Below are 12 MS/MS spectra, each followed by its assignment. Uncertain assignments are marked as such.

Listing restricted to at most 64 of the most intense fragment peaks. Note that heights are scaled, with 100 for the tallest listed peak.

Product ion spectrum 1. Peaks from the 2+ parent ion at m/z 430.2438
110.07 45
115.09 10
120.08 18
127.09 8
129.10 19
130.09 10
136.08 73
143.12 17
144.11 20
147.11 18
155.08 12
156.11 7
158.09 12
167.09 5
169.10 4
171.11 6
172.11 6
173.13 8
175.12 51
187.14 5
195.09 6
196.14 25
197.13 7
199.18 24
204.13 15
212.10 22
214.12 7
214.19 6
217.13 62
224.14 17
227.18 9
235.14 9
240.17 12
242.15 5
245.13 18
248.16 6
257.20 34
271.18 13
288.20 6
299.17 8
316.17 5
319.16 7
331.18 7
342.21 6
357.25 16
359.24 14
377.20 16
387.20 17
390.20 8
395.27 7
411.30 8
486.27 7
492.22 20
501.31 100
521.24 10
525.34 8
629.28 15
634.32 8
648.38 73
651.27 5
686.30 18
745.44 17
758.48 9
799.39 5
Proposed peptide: GGPFAAALR
ID confidence: probable, 90%
Share of listed intensity explained: 33%
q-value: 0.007
Identified fragments: y1 at 175.12; y2 at 288.20; y3 at 359.24; y5 at 501.31; y6 at 648.38; y7 at 745.44; b3 at 212.10; y1-NH3 at 158.09; y2-NH3 at 271.18; y3-NH3 at 342.21; int AAA at 214.12; int PFAA at 387.20; imm. F at 120.08

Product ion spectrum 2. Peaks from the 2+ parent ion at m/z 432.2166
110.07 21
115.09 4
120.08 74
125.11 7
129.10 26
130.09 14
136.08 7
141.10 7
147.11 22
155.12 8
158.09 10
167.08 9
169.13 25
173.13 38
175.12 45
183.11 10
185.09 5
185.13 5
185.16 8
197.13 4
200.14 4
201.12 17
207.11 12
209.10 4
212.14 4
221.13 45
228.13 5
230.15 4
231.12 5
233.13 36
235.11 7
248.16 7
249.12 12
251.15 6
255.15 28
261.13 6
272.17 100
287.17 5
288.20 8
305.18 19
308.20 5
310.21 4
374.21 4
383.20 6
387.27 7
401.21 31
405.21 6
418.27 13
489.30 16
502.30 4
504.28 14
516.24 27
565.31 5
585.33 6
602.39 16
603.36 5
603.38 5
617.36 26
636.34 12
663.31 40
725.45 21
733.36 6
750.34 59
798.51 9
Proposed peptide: LSFDEPR
ID confidence: confident, 98%
Share of listed intensity explained: 49%
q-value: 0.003
Identified fragments: y1 at 175.12; y2 at 272.17; y3 at 401.21; y4 at 516.24; y5 at 663.31; y6 at 750.34; b2 at 201.12; y1-NH3 at 158.09; y2-NH3 at 255.15; y3-H2O at 383.20; b2-H2O at 183.11; a2 at 173.13; int SF-CO at 207.11; int SF at 235.11; imm. F at 120.08

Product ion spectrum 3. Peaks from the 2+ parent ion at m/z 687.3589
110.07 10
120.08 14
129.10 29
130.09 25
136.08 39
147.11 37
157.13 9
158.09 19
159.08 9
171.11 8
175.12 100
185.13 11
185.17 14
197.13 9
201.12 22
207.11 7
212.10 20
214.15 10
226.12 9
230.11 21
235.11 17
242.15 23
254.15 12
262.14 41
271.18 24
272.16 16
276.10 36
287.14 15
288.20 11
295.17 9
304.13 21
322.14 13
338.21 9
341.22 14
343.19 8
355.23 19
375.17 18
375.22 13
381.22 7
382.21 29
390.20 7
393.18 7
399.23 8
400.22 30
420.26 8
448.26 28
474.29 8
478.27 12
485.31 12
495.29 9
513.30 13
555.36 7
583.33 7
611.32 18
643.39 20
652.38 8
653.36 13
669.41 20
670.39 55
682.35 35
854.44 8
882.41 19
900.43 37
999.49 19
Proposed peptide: SINEIIDDVLDK
ID confidence: possible, 40%
Identified fragments: y1 at 147.11; y2 at 262.14; y3 at 375.22; y4 at 474.29; b2 at 201.12; b8 at 900.43; b9 at 999.49; y1-H2O at 129.10; y1-NH3 at 130.09; b8-H2O at 882.41

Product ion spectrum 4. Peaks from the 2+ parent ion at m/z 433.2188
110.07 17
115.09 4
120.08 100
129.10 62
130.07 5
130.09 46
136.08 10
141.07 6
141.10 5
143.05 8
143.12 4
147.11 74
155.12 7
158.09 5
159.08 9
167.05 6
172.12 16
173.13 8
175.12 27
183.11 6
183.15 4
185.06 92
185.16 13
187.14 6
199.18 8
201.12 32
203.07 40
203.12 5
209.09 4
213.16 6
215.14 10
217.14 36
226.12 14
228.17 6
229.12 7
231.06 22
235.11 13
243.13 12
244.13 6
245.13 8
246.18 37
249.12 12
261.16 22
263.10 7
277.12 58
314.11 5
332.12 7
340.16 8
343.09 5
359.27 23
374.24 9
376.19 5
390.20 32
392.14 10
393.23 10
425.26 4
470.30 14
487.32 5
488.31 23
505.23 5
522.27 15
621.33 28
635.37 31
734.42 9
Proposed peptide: DDFELVK
ID confidence: probable, 90%
Share of listed intensity explained: 45%
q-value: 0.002
Identified fragments: y1 at 147.11; y2 at 246.18; y3 at 359.27; y4 at 488.31; y5 at 635.37; b2 at 231.06; y1-H2O at 129.10; y1-NH3 at 130.09; y2-H2O at 228.17; y4-H2O at 470.30; a2 at 203.07; int FEL at 390.20; int DFE at 392.14; int DFEL at 505.23; imm. F at 120.08

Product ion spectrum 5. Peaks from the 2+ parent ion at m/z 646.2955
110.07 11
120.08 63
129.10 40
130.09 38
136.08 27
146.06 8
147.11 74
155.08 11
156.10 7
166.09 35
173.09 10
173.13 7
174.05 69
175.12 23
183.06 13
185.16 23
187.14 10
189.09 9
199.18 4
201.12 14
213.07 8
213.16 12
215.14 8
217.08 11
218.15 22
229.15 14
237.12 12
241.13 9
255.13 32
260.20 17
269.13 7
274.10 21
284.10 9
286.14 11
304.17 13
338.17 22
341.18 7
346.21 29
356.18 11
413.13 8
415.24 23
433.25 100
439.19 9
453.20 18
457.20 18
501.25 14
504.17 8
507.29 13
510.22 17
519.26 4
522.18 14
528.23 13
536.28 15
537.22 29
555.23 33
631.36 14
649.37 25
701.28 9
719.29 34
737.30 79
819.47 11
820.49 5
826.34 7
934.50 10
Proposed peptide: unidentified

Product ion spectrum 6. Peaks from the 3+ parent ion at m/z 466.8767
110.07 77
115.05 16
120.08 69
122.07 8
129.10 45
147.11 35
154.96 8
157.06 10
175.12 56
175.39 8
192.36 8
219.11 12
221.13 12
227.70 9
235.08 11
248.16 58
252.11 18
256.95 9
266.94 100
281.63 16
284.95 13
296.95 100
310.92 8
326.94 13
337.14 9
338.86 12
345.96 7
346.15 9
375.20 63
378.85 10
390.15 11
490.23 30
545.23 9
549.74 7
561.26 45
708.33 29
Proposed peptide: SNHNHTFADAER
ID confidence: probable, 90%
Share of listed intensity explained: 44%
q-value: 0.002
Identified fragments: y1 at 175.12; y3 at 375.20; y4 at 490.23; y5 at 561.26; y6 at 708.33; b6++ at 346.15; b6-H2O++ at 337.14; int FA at 219.11; int NH at 252.11; imm. H at 110.07; imm. F at 120.08

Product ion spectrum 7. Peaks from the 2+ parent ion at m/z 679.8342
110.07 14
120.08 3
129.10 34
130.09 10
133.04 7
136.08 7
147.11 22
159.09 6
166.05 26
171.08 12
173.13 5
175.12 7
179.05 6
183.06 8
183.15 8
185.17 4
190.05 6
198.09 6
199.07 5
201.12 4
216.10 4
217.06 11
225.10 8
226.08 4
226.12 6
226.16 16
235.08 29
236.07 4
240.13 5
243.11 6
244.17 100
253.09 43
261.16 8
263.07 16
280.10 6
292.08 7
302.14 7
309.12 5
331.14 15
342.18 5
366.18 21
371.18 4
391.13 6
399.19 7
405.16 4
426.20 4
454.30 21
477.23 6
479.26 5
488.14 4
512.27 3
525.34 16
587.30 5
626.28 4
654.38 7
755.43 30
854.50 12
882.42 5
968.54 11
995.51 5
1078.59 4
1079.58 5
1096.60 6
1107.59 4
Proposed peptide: QPEAEM[+15.9949]SKTPPK
ID confidence: unlikely, 25%
Identified fragments: y1 at 147.11; y2 at 244.17; b2 at 226.12; b4 at 426.20; y1-H2O at 129.10; y1-NH3 at 130.09; y2-H2O at 226.16

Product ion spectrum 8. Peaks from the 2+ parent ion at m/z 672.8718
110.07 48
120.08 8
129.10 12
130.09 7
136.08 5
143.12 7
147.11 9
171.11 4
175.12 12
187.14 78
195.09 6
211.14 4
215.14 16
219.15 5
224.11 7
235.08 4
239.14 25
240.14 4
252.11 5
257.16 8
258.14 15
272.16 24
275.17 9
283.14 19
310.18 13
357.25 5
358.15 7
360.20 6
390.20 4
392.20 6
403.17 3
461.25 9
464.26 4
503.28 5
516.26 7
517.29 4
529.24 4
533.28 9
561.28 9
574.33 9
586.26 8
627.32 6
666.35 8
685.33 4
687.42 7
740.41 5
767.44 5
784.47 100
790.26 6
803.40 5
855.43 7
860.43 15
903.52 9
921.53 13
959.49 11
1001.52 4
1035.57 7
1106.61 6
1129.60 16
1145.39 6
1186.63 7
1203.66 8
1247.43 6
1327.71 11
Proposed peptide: unknown

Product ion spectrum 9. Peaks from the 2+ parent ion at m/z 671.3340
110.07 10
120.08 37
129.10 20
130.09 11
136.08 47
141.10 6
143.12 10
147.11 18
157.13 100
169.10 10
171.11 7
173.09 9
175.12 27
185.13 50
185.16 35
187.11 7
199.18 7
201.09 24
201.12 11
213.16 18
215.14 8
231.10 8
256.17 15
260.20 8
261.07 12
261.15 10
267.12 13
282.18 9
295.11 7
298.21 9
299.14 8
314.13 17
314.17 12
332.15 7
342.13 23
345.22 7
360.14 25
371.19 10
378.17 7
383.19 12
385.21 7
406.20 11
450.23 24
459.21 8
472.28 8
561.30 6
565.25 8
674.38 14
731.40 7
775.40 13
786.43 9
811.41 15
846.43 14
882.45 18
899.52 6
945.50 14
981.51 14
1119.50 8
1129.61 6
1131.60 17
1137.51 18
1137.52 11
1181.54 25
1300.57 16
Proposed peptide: unassigned

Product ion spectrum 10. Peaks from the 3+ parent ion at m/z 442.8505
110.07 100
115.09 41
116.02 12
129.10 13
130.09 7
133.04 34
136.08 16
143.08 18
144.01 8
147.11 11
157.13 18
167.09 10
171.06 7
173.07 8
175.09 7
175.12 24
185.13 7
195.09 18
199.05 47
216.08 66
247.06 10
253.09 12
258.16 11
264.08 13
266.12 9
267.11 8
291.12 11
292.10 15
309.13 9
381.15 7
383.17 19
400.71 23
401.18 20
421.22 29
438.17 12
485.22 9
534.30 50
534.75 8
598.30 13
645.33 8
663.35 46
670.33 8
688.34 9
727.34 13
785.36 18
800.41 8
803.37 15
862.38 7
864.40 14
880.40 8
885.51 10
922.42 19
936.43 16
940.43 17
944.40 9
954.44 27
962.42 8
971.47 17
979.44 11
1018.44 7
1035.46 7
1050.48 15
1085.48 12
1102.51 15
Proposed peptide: no peptide assigned

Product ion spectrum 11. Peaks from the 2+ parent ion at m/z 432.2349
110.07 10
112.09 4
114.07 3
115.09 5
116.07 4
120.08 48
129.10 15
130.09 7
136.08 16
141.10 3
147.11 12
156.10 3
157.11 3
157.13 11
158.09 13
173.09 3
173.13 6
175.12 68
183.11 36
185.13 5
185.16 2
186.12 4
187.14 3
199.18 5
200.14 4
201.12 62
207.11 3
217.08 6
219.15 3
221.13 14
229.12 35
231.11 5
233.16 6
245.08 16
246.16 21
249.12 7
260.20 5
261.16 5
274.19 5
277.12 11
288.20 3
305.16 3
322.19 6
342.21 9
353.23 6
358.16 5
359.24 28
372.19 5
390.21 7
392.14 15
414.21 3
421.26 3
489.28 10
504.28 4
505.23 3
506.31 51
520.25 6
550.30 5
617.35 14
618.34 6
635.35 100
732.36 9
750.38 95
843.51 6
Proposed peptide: LDEFLAR
ID confidence: probable, 95%
Share of listed intensity explained: 72%
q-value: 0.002
Identified fragments: y1 at 175.12; y2 at 246.16; y3 at 359.24; y4 at 506.31; y5 at 635.35; y6 at 750.38; b2 at 229.12; b3 at 358.16; b4 at 505.23; y1-H2O at 157.11; y1-NH3 at 158.09; y3-NH3 at 342.21; y4-NH3 at 489.28; y6-H2O at 732.36; a2 at 201.12; int LA-CO at 157.13; int LA at 185.13; int DE-CO at 217.08; int FL-CO at 233.16; int DE at 245.08; int EF-CO at 249.12; int FL at 261.16; int EF at 277.12; int DEF at 392.14; imm. R-NH3 at 112.09; imm. F at 120.08

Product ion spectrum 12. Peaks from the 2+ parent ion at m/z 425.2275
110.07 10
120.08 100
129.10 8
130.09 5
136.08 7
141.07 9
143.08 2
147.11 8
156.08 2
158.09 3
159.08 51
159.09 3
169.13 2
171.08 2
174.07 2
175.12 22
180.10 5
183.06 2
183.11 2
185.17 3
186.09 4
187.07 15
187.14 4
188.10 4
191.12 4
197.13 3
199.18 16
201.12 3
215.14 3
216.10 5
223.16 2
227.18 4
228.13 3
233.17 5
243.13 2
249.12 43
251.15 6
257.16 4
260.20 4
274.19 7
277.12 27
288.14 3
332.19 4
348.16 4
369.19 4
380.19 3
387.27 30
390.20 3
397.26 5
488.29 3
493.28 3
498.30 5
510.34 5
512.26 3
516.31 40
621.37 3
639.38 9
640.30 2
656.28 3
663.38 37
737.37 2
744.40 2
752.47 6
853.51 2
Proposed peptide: DAFELVR
ID confidence: probable, 90%
Share of listed intensity explained: 66%
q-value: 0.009
Identified fragments: y1 at 175.12; y2 at 274.19; y3 at 387.27; y4 at 516.31; y5 at 663.38; b2 at 187.07; y1-NH3 at 158.09; y2-NH3 at 257.16; y4-H2O at 498.30; a2 at 159.08; int EL-CO at 215.14; int EL at 243.13; int FE-CO at 249.12; int FE at 277.12; int FEL at 390.20; imm. F at 120.08

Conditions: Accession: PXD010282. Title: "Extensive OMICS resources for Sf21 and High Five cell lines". The study covers Spodoptera frugiperda and Trichoplusia ni. Digestion protease: trypsin. Where isotope peaks gave a fragment's charge, it was converted to its singly charged m/z.